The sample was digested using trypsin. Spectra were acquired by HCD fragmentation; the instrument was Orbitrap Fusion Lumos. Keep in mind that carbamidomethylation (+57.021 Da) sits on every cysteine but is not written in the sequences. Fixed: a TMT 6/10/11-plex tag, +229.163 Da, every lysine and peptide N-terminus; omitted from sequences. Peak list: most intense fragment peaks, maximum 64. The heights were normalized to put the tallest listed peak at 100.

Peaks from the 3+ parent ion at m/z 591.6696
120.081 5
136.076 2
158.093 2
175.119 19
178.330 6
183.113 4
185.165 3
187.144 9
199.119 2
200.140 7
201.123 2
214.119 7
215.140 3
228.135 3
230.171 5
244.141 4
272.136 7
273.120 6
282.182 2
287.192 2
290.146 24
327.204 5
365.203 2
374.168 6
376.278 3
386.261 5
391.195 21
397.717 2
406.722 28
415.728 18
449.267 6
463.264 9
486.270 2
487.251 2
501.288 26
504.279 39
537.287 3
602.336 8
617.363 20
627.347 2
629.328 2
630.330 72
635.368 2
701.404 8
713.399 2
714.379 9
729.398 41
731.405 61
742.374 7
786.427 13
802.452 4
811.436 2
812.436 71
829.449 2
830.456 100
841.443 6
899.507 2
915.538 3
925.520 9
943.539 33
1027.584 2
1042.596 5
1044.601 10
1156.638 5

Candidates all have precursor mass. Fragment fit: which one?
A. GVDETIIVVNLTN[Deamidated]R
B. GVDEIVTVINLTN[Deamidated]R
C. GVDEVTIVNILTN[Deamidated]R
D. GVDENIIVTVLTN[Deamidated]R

Chosen: C (GVDEVTIVNILTN[Deamidated]R).

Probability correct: 0.99
Marked peaks: 175.119 = y1 +R, 290.146 = y2 +N[Deamidated], 391.195 = y3 +T, 504.279 = y4 +L, 617.363 = y5 +I, 731.405 = y6 +N, 1044.601 = y9 +TIV, 287.192 = b1 +G, 386.261 = b2 +V, 501.288 = b3 +D, 630.330 = b4 +E, 729.398 = b5 +V, 943.539 = b7 +TI, 1042.596 = b8 +V, 1156.638 = b9 +N, 158.093 = y1-NH3, 272.136 = y2-H2O, 273.120 = y2-NH3, 374.168 = y3-NH3, 486.270 = y4-H2O, 487.251 = y4-NH3, 713.399 = y6-H2O, 714.379 = y6-NH3, 1027.584 = y9-NH3, 812.436 = b6-H2O, 925.520 = b7-H2O, 602.336 = a4, 701.404 = a5, 915.538 = a7, 183.113 = internal VT-H2O, 187.144 = internal TI-CO, 200.140 = internal NI-CO, 201.123 = internal VT, 214.119 = internal VN, 215.140 = internal TI, 228.135 = internal NI, 327.204 = internal IVN, 230.171 = intact tag